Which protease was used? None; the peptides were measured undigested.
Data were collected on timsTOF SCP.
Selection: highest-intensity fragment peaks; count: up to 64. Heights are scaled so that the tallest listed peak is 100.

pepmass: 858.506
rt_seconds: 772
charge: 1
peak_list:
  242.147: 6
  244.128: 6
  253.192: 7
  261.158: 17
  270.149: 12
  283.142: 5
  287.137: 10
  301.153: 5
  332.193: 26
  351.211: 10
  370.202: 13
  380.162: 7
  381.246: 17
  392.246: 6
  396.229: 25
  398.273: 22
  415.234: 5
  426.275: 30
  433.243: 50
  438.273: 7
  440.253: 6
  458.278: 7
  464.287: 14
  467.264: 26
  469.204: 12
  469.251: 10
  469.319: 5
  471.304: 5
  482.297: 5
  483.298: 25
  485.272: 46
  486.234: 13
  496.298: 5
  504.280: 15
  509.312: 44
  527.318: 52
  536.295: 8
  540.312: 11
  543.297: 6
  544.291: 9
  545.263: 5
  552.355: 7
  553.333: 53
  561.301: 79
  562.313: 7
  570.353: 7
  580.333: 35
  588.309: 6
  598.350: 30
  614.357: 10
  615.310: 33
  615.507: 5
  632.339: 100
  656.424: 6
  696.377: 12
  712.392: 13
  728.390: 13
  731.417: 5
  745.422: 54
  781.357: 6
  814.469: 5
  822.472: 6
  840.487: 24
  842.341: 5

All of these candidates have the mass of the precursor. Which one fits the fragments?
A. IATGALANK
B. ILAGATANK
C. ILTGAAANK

Chosen: B (ILAGATANK).

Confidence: 99%
Assigned peaks:
| m/z | ion |
|---|---|
| 242.147 | int(LAG) |
| 244.128 | int(ATA) |
| 261.158 | y2 |
| 287.137 | int(TAN) |
| 301.153 | int(AGAT) |
| 332.193 | y3 |
| 398.273 | a5 |
| 415.234 | y4-18 |
| 426.275 | b5 |
| 433.243 | y4 |
| 504.280 | y5 |
| 509.312 | b6-18 |
| 527.318 | b6 |
| 543.297 | y6-18 |
| 561.301 | y6 |
| 562.313 | y6 isotope |
| 598.350 | b7 |
| 615.310 | y7-17 |
| 632.339 | y7 |
| 712.392 | b8 |
| 728.390 | y8-17 |
| 745.422 | y8 |
| 840.487 | precursor-18 |